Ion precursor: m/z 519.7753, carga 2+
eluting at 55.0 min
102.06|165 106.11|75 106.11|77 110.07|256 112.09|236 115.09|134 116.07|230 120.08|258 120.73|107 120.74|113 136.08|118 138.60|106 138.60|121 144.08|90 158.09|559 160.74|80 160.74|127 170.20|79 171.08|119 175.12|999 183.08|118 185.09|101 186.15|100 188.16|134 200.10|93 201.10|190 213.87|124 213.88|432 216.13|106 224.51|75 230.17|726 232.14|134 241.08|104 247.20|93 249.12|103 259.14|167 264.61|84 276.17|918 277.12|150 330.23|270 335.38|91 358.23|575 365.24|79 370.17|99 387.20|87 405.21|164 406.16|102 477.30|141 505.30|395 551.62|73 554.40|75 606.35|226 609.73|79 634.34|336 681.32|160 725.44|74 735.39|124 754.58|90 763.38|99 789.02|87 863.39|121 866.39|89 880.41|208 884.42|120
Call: [TMT6plex]-AGEFTER - likely, 75%; else [TMT6plex]-AGFETER - unlikely, 5%
The order of two neighbouring residues is in doubt.
Observed mass: 1037.536 Da
Labelled peaks, assuming the first:
102.06|165 [immonium E] 106.11|75 [unknown] 106.11|77 [unknown] 110.07|256 [unknown] 112.09|236 [immonium R-NH3] 115.09|134 [unknown] 116.07|230 [unknown] 120.08|258 [immonium F] 120.73|107 [unknown] 120.74|113 [unknown] 136.08|118 [unknown] 138.60|106 [unknown] 138.60|121 [unknown] 144.08|90 [unknown] 158.09|559 [y1-NH3] 160.74|80 [unknown] 160.74|127 [unknown] 170.20|79 [unknown] 171.08|119 [unknown] 175.12|999 [y1] 183.08|118 [unknown] 185.09|101 [unknown] 186.15|100 [unknown] 188.16|134 [unknown] 200.10|93 [unknown] 201.10|190 [unknown] 213.87|124 [unknown] 213.88|432 [unknown] 216.13|106 [unknown] 224.51|75 [unknown] 230.17|726 [whole tag] 232.14|134 [unknown] 241.08|104 [unknown] 247.20|93 [unknown] 249.12|103 [unknown] 259.14|167 [unknown] 264.61|84 [unknown] 276.17|918 [unknown] 277.12|150 [unknown] 330.23|270 [a2] 335.38|91 [unknown] 358.23|575 [b2] 365.24|79 [unknown] 370.17|99 [unknown] 387.20|87 [y3-H2O] 405.21|164 [y3] 406.16|102 [unknown] 477.30|141 [unknown] 505.30|395 [unknown] 551.62|73 [unknown] 554.40|75 [unknown] 606.35|226 [a4] 609.73|79 [unknown] 634.34|336 [b4] 681.32|160 [y5] 725.44|74 [unknown] 735.39|124 [b5] 754.58|90 [unknown] 763.38|99 [unknown] 789.02|87 [unknown] 863.39|121 [unknown] 866.39|89 [unknown] 880.41|208 [unknown] 884.42|120 [unknown]

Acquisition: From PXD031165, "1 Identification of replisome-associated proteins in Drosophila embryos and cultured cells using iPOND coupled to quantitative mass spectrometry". Organism: Drosophila melanogaster. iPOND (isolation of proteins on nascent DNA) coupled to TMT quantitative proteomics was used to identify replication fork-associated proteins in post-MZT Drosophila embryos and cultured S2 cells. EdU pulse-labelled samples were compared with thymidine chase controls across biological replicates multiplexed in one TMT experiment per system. Experimental condition: material: whole embryos; time: 3-5 h after egg laying (post-MZT); extract: iPOND streptavidin pull-down of EdU-labelled nascent chromatin; multiplexed conditions: EdU pulse and thymidine chase replicates. Proteins were proteolysed with trypsin. Fragmentation by HCD.